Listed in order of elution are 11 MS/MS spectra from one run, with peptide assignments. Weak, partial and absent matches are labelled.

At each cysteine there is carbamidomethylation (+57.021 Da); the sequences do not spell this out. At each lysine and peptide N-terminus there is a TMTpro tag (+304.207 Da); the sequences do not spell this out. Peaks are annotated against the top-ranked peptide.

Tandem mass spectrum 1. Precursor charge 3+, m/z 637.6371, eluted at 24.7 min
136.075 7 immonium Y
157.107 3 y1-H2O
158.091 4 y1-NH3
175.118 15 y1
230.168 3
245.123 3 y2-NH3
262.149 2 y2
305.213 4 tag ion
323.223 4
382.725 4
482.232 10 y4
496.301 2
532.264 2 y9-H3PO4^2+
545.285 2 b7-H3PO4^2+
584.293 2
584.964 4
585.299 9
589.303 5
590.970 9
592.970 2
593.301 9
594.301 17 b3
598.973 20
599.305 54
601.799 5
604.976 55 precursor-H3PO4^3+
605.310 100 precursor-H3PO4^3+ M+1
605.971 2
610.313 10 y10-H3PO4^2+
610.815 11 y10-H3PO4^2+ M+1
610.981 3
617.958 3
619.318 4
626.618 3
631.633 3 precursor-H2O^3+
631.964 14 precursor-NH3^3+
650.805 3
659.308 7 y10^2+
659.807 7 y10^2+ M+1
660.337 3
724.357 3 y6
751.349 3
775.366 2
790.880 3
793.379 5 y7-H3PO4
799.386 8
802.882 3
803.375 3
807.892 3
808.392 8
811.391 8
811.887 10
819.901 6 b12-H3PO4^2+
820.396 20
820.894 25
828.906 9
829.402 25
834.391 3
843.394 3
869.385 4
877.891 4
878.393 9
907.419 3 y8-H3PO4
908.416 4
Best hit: SSDRRNS[Phospho]LEGYSR
ID confidence: high, 95%
Not ruled out: -
Intensity explained: 48%

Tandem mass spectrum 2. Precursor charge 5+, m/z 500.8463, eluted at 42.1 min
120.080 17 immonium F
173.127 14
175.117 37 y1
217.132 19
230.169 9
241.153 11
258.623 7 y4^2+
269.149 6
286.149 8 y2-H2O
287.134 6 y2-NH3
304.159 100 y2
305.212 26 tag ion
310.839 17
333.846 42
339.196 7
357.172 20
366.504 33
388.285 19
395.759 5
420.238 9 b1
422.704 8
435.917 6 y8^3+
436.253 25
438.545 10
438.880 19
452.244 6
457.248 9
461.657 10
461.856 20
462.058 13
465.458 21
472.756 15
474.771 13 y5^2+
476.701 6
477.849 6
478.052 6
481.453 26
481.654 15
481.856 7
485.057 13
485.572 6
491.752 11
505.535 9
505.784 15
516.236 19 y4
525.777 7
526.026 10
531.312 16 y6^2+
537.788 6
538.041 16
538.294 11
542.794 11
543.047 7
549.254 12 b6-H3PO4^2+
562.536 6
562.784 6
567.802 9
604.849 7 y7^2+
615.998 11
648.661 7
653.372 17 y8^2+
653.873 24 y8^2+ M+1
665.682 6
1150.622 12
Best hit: DRES[Phospho]RS[Phospho]PFLKPDER
ID confidence: very high, 99%
Not ruled out: -
Intensity explained: 35%

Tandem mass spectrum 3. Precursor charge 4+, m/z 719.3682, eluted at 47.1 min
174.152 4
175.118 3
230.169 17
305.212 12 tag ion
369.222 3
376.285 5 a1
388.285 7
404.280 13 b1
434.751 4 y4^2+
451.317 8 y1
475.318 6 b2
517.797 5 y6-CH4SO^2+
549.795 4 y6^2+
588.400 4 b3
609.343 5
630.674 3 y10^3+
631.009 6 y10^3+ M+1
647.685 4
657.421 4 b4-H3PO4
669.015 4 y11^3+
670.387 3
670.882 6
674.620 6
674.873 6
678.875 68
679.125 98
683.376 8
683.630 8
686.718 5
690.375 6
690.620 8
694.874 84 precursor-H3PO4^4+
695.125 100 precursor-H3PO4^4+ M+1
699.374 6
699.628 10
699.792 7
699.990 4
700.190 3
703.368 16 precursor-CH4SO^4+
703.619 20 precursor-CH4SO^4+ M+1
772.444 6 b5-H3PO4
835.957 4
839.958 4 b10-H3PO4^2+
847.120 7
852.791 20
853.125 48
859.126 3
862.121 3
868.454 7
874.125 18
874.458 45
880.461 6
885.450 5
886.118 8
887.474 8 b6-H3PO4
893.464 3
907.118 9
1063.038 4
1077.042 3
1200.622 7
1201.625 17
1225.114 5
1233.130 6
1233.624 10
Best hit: VALS[Phospho]DDETKETENM[Oxidation]RK
ID confidence: high, 95%
Not ruled out: -
Intensity explained: 37%
From protein: DNA polymerase delta subunit 3 (POLD3, Q15054)

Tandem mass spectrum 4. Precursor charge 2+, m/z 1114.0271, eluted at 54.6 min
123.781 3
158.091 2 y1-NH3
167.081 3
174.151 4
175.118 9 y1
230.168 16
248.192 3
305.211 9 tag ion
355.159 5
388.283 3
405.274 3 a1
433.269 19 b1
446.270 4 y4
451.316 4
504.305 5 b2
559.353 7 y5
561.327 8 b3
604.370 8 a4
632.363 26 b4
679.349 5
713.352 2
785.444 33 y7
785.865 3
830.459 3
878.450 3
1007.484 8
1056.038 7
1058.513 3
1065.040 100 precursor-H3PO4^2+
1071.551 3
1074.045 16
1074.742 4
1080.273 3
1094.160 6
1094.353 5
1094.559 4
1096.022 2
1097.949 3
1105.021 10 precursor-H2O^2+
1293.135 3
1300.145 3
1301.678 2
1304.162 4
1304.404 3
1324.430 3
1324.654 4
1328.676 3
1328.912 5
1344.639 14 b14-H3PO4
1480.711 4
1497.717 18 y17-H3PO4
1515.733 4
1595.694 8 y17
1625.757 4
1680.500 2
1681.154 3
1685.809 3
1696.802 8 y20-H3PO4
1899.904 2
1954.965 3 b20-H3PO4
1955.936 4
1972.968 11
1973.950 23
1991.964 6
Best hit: QAGAPGGSSGSGGS[Phospho]PELSALR
ID confidence: moderate, 70%
Not ruled out: QAGAPGGSS[Phospho]GSGGSPELSALR (very low, 5%); QAGAPGGS[Phospho]SGSGGSPELSALR (very low, 5%); QAGAPGGSSGS[Phospho]GGSPELSALR (very low, 5%)
The peaks do not settle the modification site.
From protein: Angiomotin-like protein 2 (AMOTL2, Q9Y2J4)

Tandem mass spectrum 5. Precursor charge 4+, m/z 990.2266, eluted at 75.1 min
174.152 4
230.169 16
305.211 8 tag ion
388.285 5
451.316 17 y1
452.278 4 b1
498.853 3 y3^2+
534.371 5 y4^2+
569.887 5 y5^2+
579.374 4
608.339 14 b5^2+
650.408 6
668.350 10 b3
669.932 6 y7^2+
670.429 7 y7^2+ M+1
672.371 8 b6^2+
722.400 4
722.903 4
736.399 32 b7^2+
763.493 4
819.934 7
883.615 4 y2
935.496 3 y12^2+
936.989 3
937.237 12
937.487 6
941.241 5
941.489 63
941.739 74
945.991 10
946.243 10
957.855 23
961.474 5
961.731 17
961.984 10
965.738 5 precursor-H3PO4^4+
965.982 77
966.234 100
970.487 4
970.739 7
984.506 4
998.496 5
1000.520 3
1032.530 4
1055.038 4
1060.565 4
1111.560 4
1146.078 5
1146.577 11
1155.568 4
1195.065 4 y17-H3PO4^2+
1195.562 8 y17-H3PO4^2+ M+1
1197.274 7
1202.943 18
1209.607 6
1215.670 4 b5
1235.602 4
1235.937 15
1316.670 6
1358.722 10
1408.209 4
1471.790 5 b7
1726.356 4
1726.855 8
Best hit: FTDKDQQPS[Phospho]GS[Phospho]EGEDDDAEAALKK
ID confidence: very high, 99%
Not ruled out: -
Intensity explained: 20%
From protein: THUMP domain-containing protein 1 (THUMPD1, Q9NXG2)

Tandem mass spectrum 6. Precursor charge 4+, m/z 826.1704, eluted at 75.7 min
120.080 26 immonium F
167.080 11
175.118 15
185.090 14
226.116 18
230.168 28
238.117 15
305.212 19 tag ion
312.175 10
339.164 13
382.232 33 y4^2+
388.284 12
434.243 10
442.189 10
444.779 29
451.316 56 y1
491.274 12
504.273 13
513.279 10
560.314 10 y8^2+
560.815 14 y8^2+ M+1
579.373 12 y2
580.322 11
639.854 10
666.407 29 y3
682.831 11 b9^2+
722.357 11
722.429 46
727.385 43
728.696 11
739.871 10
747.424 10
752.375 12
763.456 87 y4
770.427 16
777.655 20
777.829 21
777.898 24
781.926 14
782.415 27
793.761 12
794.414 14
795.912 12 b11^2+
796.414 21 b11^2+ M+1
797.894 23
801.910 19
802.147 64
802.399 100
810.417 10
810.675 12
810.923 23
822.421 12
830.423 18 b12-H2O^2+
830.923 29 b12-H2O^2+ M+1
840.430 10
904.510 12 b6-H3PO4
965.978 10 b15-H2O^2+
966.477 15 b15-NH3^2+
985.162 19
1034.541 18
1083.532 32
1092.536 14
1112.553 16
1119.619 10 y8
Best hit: SVSTRS[Phospho]PHQLLSPSSFSPSATPSQK
ID confidence: low, 45%
Not ruled out: SVS[Phospho]TRSPHQLLSPSSFSPSATPSQK (very low, 20%); S[Phospho]VSTRSPHQLLSPSSFSPSATPSQK (very low, 15%); SVST[Phospho]RSPHQLLSPSSFSPSATPSQK (very low, 5%)
The peaks do not settle the modification site.
From protein: DNA polymerase alpha subunit B (POLA2, Q14181)

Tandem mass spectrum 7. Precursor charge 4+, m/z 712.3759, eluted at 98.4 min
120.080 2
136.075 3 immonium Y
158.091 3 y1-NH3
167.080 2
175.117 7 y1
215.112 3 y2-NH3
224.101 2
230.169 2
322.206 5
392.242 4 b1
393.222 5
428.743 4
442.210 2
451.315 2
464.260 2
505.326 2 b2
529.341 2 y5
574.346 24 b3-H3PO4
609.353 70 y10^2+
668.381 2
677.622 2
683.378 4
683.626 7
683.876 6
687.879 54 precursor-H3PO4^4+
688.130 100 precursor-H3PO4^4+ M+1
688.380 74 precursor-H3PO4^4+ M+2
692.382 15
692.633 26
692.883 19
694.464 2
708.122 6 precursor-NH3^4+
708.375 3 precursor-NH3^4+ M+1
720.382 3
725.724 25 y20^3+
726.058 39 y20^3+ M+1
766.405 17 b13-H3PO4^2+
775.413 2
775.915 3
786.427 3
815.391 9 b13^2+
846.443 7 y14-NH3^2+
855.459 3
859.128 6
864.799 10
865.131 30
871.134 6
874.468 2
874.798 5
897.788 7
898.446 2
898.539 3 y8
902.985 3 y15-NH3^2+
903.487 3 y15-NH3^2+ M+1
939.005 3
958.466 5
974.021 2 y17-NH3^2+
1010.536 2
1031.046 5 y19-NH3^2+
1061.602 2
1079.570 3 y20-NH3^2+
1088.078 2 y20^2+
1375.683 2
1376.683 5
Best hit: SLS[Phospho]PGGAALGYRDYRLQQLALGR
ID confidence: high, 90%
Not ruled out: -
Intensity explained: 69%

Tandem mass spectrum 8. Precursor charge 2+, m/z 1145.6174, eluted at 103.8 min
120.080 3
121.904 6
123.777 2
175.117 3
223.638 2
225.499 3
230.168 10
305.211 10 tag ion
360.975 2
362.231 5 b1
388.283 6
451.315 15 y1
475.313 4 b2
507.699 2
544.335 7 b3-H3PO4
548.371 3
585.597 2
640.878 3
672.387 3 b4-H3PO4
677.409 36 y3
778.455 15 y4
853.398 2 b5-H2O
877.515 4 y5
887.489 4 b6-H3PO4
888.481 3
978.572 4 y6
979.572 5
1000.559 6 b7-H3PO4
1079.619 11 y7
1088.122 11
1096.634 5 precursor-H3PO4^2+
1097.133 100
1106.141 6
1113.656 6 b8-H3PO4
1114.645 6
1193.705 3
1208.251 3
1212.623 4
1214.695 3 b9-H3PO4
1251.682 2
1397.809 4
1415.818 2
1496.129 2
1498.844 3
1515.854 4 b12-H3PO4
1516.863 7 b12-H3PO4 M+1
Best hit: GIS[Phospho]QTNLITTVTPEK
ID confidence: very high, 98%
Not ruled out: -
Intensity explained: 43%
From protein: Band 4.1-like protein 3 (EPB41L3, Q9Y2J2)

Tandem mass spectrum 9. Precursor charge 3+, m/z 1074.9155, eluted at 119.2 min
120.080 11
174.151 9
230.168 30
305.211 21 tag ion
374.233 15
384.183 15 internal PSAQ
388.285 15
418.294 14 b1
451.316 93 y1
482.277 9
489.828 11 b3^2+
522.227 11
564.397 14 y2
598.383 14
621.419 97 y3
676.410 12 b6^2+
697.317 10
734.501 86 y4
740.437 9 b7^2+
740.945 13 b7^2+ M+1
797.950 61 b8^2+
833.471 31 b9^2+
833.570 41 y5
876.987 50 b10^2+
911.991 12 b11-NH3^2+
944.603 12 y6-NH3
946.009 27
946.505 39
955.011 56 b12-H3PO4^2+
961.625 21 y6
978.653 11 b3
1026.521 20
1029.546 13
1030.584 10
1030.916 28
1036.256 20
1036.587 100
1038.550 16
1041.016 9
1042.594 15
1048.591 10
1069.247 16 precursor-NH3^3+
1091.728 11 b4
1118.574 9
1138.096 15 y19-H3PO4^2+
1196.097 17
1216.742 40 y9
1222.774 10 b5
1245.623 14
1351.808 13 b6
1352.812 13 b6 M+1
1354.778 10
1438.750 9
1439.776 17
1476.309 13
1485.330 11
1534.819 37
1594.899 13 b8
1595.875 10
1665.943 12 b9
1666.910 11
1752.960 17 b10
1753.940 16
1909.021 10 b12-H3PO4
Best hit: LKQLMEQDASSS[Phospho]PSAQVIGLK
ID confidence: high, 90%
Not ruled out: LKQLMEQDASS[Phospho]SPSAQVIGLK (very low, 10%)
The peaks do not settle the modification site.
Intensity explained: 58%
From protein: Oxysterol-binding protein-related protein 3 (OSBPL3, Q9H4L5)

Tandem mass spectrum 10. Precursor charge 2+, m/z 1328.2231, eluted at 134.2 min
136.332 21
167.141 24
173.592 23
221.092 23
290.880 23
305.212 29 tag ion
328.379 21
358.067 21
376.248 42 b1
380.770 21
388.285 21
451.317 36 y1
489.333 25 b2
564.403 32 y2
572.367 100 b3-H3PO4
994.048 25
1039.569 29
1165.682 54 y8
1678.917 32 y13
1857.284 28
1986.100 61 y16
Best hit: AIT[Phospho]PPLPESTVPFSNGVLK
ID confidence: high, 90%
Not ruled out: -
Intensity explained: 60%
From protein: A-kinase anchor protein 1, mitochondrial (AKAP1, Q92667)

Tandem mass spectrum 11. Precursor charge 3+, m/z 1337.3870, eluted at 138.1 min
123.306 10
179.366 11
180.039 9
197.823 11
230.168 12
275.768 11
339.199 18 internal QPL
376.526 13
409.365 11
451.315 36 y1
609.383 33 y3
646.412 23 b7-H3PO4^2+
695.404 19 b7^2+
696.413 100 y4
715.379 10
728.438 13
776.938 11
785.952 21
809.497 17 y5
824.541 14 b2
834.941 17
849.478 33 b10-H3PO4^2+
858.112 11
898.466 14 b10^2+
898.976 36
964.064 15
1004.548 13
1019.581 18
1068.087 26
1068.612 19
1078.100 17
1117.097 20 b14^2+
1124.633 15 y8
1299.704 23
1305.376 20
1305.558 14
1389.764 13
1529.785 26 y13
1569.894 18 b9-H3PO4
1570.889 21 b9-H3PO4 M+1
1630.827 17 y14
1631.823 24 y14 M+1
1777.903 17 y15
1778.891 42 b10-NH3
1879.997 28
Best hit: SKS[Phospho]ATLLYDQPLQVFTGSSSSSDLISGTK
ID confidence: very low, 35%
Not ruled out: SKSAT[Phospho]LLYDQPLQVFTGSSSSSDLISGTK (very low, 30%); S[Phospho]KSATLLYDQPLQVFTGSSSSSDLISGTK (very low, 20%)
The peaks do not settle the modification site.
From protein: Erbin (ERBIN, Q96RT1)

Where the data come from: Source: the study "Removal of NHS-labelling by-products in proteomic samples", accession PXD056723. The study covers Homo sapiens and Bos taurus. Recorded for this sample: strain: Expi293; material: cell line tryptic peptides; treatment: pooled quench conditions; extract: phosphopeptide enriched (Zr IMAC); pooled channels: Tris, hydroxylamine, methylamine quench. Protease used: trypsin. Instrument: Orbitrap Ascend, HCD.